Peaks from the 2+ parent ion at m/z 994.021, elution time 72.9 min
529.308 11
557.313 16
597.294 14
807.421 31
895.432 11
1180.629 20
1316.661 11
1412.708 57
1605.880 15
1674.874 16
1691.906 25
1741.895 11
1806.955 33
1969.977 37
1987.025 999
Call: VFQSLPHENKPLTLSNY (prob. 90%)
Elemental formula: C91H139N23O27
Intensity explained: 90%
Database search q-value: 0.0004
Measured neutral mass: 1986.027 Da
Fragment matches:
1987.025 → parent
1412.708 → y12
807.421 → y7
1691.906 → b15
1180.629 → b10
1674.874 → b15-NH3
557.313 → b5-H2O
597.294 → y5

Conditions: Sampled organism(s): Homo sapiens. Proteins were cut into peptides with trypsin. The mass spectrometer was timsTOF Pro 2.